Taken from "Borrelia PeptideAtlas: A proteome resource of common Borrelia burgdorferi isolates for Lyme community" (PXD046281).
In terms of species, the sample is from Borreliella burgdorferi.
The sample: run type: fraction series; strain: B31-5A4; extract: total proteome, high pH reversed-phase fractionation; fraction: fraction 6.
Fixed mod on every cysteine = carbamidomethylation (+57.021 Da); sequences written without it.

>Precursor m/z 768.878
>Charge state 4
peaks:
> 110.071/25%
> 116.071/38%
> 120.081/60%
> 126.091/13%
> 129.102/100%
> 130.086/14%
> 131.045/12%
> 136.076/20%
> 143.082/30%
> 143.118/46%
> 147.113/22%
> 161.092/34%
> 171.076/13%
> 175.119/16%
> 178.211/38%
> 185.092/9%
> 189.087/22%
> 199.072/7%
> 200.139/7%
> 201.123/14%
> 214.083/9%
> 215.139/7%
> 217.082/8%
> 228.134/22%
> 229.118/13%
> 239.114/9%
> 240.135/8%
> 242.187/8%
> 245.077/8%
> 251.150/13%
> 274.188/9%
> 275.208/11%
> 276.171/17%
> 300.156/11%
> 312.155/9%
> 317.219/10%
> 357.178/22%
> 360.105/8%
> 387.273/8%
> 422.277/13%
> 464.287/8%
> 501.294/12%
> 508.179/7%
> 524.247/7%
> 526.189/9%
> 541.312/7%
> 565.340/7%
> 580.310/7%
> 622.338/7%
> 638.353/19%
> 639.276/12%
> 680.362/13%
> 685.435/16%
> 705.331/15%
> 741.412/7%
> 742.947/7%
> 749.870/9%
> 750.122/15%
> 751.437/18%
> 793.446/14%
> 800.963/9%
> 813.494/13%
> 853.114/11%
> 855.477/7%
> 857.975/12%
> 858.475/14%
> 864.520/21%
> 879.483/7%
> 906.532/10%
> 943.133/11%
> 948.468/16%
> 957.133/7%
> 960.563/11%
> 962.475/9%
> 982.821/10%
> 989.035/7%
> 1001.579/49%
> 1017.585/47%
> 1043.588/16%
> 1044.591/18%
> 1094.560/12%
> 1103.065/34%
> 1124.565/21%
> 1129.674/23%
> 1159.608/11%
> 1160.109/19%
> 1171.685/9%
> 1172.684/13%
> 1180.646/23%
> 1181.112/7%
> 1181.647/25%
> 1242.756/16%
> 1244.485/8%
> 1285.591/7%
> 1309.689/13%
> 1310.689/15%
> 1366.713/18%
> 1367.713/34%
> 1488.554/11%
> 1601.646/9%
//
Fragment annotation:
147.113: y1 +K
275.208: y2 +K
422.277: y3 +F
638.353: y5 +SE
751.437: y6 +I
251.150: y6^3+
864.520: y7 +L
1001.579: y8 +H
501.294: y8^2+
1129.674: y9 +K
565.340: y9^2+
1242.756: y10 +I
742.947: y12^2+ +EI
857.975: y14^2+ +DD
1103.065: y19^2+
1159.608: y20^2+ +L
129.102: y1-18
130.086: y1-17
1094.560: y19-17^2+
228.134: int. LGG
360.105: int. DDE
110.071: imm. H
120.081: imm. F
858.475: y14^2+ M+1
1160.109: y20^2+ M+1
Best hit: [+42.0106]-STNGDTHLGGDNFDDEIIKHLISEFKK
ID confidence: 99%
Close rivals: nothing close
PTMs: acetylation on the N-terminus
Share of listed intensity explained: 35%
Residues the ladder does not order: S1-H7, G9-F13, E16-I17, S23-E24